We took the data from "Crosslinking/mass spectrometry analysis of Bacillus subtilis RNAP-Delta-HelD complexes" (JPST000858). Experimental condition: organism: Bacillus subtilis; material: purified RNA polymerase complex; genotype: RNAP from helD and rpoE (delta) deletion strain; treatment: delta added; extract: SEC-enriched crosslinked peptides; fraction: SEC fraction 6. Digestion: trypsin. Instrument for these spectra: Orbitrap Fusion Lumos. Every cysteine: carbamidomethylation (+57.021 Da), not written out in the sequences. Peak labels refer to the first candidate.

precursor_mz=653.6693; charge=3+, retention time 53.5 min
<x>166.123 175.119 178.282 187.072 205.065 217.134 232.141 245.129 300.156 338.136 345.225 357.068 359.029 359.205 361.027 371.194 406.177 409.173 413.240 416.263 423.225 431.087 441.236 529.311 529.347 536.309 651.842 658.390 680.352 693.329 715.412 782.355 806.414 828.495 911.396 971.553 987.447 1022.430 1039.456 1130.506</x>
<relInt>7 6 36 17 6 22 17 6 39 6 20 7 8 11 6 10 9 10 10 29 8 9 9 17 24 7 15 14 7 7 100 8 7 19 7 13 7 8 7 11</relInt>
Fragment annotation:
mz,ion
175.119,y1 +R
232.141,y2 +G
345.225,y3 +L
416.263,y4 +A
529.347,y5 +L
658.390,y6 +E
715.412,y7 +G
187.072,b2 +GE
300.156,b3 +I
413.240,b4 +L
987.447,b10
371.194,int GELA
Ranked matches:
#1 GEILADGPSM(+15.99)EKGELALGR [0.99]
Mods: oxidation on M10 | Mass error: +4.2 ppm | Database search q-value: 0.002